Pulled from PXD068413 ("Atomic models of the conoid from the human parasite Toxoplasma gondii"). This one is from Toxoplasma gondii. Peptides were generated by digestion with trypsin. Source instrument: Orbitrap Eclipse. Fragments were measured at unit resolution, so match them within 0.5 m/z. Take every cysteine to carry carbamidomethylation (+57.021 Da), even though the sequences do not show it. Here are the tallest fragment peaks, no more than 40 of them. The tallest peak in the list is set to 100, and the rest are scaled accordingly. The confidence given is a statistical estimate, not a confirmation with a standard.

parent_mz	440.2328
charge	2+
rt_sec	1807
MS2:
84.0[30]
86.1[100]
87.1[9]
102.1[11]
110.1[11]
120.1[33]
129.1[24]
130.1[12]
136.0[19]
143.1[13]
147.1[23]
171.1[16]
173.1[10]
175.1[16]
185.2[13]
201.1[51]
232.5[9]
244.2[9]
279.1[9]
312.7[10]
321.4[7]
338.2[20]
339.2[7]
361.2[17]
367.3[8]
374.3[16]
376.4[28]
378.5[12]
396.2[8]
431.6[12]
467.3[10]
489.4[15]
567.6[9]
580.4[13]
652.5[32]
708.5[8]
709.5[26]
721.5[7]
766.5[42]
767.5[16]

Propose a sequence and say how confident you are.
  LGELEYR	99%

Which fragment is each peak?
136.0 = Y immonium, 143.1 = a2, 171.1 = b2, 175.1 = y1, 321.4 = y2-NH3, 338.2 = y2, 431.6 = precursor-H2O^2+, 467.3 = y3, 580.4 = y4, 709.5 = y5, 766.5 = y6, 767.5 = y6 iso1

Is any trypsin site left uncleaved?
Zero missed sites.

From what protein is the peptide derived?
SF-assemblin, putative (TGME49_218880, A0A125YP87), residues 175 to 181.